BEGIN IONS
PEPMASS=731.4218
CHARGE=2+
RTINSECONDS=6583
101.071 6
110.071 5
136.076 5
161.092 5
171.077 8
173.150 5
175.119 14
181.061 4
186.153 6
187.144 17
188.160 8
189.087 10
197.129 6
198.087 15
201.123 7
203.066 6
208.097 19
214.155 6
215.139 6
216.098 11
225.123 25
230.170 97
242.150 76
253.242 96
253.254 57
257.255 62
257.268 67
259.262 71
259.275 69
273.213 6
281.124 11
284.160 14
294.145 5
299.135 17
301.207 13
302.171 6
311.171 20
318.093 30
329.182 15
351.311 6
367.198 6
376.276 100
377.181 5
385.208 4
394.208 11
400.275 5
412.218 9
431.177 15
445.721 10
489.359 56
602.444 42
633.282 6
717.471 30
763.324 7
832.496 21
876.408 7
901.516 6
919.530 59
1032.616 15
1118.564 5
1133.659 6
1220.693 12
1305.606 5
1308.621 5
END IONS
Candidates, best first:
  LQSTISDDLIK(tmt), 99%
Elemental formula: C61[13C]4H113N14[15N]O22
Calculated mass: 1460.8289 Da
Share of listed intensity explained: 48%
Backbone bonds with an ion: 9 of 10
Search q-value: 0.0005
Source protein: Vitellogenin domain-containing protein (MGAL_10B068583, A0A8B6DJL7)
Protein positions: 1594-1604
Protein's organism: Mytilus galloprovincialis
Precursor neutral mass: 1460.829 Da
Peak annotations: immonium Q = 101.07, a2+ = 214.16, b2-NH3+ = 225.12, intact tag = 230.17, b2+ = 242.15, int. STI-H2O = 284.16, int. STI = 302.17, b3-H2O+ = 311.17, int. SDD = 318.09, b3+ = 329.18, y1+ = 376.28, b4-H2O+ = 412.22, int. ISDD = 431.18, y2+ = 489.36, y3+ = 602.44, y4+ = 717.47, y5+ = 832.50, y6-H2O+ = 901.52, y6+ = 919.53, y7+ = 1032.62, y8+ = 1133.66, y9+ = 1220.69

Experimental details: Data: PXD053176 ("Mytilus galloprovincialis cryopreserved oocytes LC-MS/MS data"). Origin (species): Mytilus galloprovincialis. Digestion protease: trypsin. The data come from LTQ Orbitrap Elite.